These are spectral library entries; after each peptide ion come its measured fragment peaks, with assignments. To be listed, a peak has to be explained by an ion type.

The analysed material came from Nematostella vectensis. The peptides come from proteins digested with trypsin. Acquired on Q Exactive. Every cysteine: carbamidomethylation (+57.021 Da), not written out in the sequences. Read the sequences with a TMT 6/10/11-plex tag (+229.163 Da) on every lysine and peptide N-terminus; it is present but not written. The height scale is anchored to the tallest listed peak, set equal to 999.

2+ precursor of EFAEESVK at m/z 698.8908
230.169 999 [cleaved tag]
376.275 295 [y1]
359.211 259 [b1]
1038.564 189 [y7]
562.373 153 [y3]
706.357 149 [b4]
835.398 144 [b5]
691.416 131 [y4]
922.435 120 [b6]
506.279 106 [b2]
891.495 92 [y6]
331.218 85 [a1]
577.317 77 [b3]
475.343 76 [y2]
1021.496 70 [b7]
820.458 70 [y5]
120.081 62 [imm(F)]
478.284 58 [a2]
1003.486 55 [b7-H2O]
Estimated probability: 0.99

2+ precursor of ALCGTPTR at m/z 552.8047
175.118 999 [y1]
732.388 876 [b5]
356.191 693 [y3-NH3]
230.169 686 [cleaved tag]
301.206 556 [b1]
704.393 473 [a5]
631.340 406 [b4]
414.290 332 [b2]
804.399 331 [y7]
273.211 311 [a1]
574.319 247 [b3]
691.316 237 [y6]
199.107 210 [int(TP)]
373.218 203 [y3]
158.091 181 [y1-NH3]
171.112 169 [int(TP-CO)]
259.139 165 [y2-NH3]
112.087 158 [imm(R-NH3)]
714.377 147 [b5-H2O]
386.294 98 [a2]
930.482 87 [b7]
546.325 69 [a3]
181.096 61 [int(TP-H2O)]
902.492 56 [a7]
157.108 46 [y1-H2O]
274.120 46 [int(LC)]
133.042 44 [imm(C(cam))]
319.106 37 [int(CGT)]
474.265 35 [y4]
603.345 34 [a4]
Estimated probability: 0.99

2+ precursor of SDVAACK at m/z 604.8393
230.169 999 [cleaved tag]
432.227 695 [b2]
602.332 338 [b4]
777.445 301 [y5]
678.376 295 [y4]
607.341 258 [y3]
376.274 250 [y1]
531.295 220 [b3]
673.368 213 [b5]
536.302 197 [y2]
317.201 152 [b1]
892.476 113 [y6]
833.398 83 [b6]
289.206 65 [a1]
503.301 55 [a3]
805.404 48 [a6]
645.374 38 [a5]
574.337 34 [a4]
Estimated probability: 0.99